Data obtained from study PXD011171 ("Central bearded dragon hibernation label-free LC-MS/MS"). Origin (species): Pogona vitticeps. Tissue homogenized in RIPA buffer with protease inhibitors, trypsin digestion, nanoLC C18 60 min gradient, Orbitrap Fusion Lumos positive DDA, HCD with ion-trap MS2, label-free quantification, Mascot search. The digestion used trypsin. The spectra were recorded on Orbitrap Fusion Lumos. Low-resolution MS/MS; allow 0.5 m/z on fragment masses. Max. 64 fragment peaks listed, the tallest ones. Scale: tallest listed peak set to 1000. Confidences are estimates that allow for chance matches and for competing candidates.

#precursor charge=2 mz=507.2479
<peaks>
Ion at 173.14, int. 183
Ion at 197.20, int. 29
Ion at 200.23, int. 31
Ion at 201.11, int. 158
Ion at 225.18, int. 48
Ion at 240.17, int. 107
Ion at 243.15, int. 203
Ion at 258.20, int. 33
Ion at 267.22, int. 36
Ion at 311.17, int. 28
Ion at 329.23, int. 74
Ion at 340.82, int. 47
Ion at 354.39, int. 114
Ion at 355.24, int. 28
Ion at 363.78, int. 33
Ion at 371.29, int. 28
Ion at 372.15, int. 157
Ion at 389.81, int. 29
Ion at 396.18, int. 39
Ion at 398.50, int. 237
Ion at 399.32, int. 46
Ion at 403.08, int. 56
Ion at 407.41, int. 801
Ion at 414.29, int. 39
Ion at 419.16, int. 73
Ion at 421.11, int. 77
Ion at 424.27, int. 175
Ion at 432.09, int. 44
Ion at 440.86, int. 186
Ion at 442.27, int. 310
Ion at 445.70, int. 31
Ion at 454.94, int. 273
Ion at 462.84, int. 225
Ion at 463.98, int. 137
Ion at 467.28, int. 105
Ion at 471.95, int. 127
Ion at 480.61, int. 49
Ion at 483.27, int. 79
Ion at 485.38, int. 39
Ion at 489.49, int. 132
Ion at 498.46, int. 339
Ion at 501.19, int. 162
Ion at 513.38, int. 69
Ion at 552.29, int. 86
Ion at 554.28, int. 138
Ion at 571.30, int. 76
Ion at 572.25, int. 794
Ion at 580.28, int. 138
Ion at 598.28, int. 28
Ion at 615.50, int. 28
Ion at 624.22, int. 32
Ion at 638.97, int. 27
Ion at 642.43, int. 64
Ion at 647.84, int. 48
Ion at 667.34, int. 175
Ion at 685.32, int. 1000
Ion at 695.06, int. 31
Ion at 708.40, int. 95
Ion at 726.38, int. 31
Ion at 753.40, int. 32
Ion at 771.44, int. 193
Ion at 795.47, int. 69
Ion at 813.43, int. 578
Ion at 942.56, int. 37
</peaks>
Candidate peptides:
- AEKLAEEHS (very high)
Molecular formula: C42H68N12O17
Calculated monoisotopic mass: 1012.4825 Da
Precursor mass error: -1.3 ppm
Backbone bonds with an ion: 8 of 8
Protein's organism: Pogona vitticeps
Neutral mass: 1012.481 Da
Stretches of unproven order: none
Fragment annotation:
243.15: y2
372.15: y3
501.19: y4
572.25: y5
685.32: y6
813.43: y7
407.41: y7 2+
942.56: y8
471.95: y8 2+
201.11: b2
329.23: b3
442.27: b4
513.38: b5
642.43: b6
771.44: b7
454.94: b8 2+
225.18: y2-H2O
483.27: y4-H2O
554.28: y5-H2O
667.34: y6-H2O
795.47: y7-H2O
462.84: y8-H2O 2+
311.17: b3-H2O
424.27: b4-H2O
753.40: b7-H2O
173.14: a2
414.29: a4
498.46: prec-H2O 2+